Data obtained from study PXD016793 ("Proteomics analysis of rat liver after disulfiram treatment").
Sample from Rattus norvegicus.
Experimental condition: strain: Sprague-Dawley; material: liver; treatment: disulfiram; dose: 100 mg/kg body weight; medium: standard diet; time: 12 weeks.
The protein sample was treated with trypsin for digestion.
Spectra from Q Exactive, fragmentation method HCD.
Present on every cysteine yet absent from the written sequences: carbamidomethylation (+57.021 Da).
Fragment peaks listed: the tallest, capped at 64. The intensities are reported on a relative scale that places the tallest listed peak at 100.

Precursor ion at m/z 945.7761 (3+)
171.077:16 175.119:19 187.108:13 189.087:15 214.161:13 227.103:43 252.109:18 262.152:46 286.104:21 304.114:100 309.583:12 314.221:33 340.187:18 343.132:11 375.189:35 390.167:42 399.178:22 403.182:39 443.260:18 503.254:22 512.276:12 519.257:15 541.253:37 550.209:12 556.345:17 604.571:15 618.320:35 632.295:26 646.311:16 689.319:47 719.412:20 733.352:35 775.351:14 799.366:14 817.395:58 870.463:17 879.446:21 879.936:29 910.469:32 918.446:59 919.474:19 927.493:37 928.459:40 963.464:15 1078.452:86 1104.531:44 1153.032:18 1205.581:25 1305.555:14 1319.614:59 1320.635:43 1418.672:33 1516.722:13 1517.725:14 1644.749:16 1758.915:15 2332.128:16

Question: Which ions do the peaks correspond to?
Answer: b3+ at 304.114, b10+ at 1078.452, y12+ at 1319.614, y8+ at 918.446, y2+ at 262.152, y10+ at 1104.531, PE internal at 227.103, b4+ at 403.182, y5+ at 618.320, a4+ at 375.189, y6+ at 733.352, y13+ at 1418.672, y11+ at 1205.581, y16++ at 879.446, b3-H2O+ at 286.104, y1+ at 175.119, PEL internal at 340.187, y21++ at 1153.032, b6+ at 646.311, b2-H2O+ at 171.077, b2+ at 189.087, y4+ at 519.257, b14+ isotope at 1517.725, b14+ at 1516.722

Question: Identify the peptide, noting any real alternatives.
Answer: TSDVKDSETDPELVNTGEGKDVQESR [almost certain]

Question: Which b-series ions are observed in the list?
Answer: b2, b3, b4, b6, b10 and b14.

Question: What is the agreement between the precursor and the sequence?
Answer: The calculated m/z comes out at 945.7757, for an error of +0.4 ppm.

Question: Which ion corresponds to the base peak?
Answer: The m/z 304.114 peak is b3+, meaning the first 3 residues (TSD), charge 1+.